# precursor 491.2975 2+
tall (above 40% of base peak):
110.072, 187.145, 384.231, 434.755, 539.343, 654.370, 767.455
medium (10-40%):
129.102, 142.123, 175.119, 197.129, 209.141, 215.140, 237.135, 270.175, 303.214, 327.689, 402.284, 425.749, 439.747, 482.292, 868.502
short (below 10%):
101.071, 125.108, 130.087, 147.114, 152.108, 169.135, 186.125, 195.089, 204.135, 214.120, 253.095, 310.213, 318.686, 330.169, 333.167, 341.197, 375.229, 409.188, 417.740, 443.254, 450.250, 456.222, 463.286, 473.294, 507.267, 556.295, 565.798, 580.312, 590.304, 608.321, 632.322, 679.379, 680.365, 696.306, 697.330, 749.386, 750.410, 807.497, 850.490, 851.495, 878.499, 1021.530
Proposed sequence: LTLDHVKR, very high, 99%
Modified residues: none; Error: +3.8 ppm; Matched intensity: 81%; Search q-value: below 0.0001
Annotated peaks: 110.072 -> imm. H, 175.119 -> y1, 187.145 -> a2, 197.129 -> b2-H2O, 209.141 -> int. HV-CO, 215.140 -> b2, 237.135 -> int. HV, 253.095 -> int. DH, 270.175 -> y4++, 303.214 -> y2, 310.213 -> b3-H2O, 318.686 -> y5-H2O++, 327.689 -> y5++, 330.169 -> int. TLD, 375.229 -> y6-H2O++, 384.231 -> y6++, 402.284 -> y3, 425.749 -> y7-H2O++, 434.755 -> y7++, 443.254 -> b4, 482.292 -> p-H2O++, 539.343 -> y4, 580.312 -> b5, 654.370 -> y5, 679.379 -> b6, 767.455 -> y6, 850.490 -> y7-H2O, 868.502 -> y7

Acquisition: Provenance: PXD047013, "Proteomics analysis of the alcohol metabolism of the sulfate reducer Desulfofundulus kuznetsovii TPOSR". The sample originates from Desulfofundulus sp. TPOSR. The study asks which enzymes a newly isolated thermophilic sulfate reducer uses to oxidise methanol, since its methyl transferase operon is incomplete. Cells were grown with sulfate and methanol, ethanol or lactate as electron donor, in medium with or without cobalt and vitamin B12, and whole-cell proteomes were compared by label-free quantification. Conditions of this sample: strain: TPOSR (DSM 110707); genome: GCF_011393055.1; material: cells; treatment: lactate (20 mM) as electron donor; time: mid-exponential phase. The proteins had been digested by trypsin. The instrument in this experiment was Orbitrap Exploris 480; ions were fragmented by HCD.